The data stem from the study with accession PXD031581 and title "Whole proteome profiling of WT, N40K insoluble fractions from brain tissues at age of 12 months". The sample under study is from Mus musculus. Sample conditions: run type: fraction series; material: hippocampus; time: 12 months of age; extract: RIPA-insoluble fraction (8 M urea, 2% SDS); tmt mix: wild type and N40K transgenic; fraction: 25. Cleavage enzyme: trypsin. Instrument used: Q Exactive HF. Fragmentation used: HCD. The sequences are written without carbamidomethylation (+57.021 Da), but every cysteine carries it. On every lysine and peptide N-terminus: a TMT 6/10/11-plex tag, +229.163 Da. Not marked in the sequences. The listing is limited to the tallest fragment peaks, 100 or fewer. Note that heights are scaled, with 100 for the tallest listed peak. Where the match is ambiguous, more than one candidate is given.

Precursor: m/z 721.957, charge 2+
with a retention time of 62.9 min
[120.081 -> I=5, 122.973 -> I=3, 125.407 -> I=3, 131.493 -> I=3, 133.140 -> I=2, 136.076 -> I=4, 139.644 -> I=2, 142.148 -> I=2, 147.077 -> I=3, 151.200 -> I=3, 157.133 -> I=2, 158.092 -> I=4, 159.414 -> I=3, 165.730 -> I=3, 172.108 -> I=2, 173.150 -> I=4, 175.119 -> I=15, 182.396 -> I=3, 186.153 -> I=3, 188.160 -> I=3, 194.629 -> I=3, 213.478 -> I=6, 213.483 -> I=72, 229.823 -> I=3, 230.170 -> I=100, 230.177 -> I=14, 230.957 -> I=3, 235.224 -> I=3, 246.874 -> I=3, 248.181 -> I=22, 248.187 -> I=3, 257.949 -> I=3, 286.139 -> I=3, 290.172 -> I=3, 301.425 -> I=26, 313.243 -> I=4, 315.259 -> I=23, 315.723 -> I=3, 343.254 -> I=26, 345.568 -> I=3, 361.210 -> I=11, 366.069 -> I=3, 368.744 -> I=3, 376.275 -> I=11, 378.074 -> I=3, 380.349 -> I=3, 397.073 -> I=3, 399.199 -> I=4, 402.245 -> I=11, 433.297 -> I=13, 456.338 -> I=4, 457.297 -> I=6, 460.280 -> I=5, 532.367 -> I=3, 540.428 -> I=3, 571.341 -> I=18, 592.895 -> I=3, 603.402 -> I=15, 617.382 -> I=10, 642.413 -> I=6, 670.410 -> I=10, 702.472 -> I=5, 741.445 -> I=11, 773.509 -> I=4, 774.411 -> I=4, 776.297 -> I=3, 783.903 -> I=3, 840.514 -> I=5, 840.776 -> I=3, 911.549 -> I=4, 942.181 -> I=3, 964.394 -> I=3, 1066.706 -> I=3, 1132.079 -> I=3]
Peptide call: INNVAVAVGK, confident
Elemental formula: C59[13C]8H117N15[15N]2O17
Monoisotopic mass: 1441.9022 Da
Cleavages seen: 9 of 9
Protein: Integral membrane protein GPR180 (Gpr180, Q8BPS4)
Location: 59-68
Precursor neutral mass: 1441.899 Da
Peak annotations: y1 at 376.28 | y2 at 433.30 | y3 at 532.37 | y4 at 603.40 | y5 at 702.47 | y6 at 773.51 | b1 at 343.25 | b2 at 457.30 | b3 at 571.34 | b4 at 670.41 | b5 at 741.45 | b6 at 840.51 | b7 at 911.55 | a1 at 315.26 | a4 at 642.41 | internal NNVA at 399.20 | whole tag at 230.17